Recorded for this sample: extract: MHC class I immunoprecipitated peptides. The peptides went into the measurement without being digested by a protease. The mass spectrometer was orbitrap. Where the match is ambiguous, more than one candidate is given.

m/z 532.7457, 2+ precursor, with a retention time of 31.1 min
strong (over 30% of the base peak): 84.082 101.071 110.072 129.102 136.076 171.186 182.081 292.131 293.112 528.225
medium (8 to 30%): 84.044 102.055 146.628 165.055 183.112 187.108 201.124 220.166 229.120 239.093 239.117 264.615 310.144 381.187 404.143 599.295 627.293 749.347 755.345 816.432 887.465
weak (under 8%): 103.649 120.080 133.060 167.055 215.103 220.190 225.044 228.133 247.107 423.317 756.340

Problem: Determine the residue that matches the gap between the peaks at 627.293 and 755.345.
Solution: The spacing of 128.052 matches glutamine (Q), whose residue mass is 128.059.

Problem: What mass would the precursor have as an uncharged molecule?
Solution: The calculation (m/z − 1.00728) × 2 returns 1063.477 Da.

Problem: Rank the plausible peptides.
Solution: HTAAM(ox)VQQY
Probability correct: 0.99

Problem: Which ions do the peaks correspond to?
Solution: immonium Q-NH3 at 84.044, immonium Q at 101.071, immonium H at 110.072, immonium Y at 136.076, y1+ at 182.081, internal-VQ at 228.133, b2+ at 239.117, b5++ at 264.615, y2-H2O+ at 292.131, y2-NH3+ at 293.112, y2+ at 310.144, b4+ at 381.187, b5+ at 528.225, a6+ at 599.295, b6+ at 627.293, b7+ at 755.345

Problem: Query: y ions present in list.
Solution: y1 and y2.

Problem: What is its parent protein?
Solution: Nuclear receptor coactivator 7 (NCOA7, Q8NI08), residues 674 to 682.

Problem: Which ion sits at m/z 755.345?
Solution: The peak at m/z 755.345 is the ion b7+, which here means the first 7 residues (HTAAMVQ), charge 1+.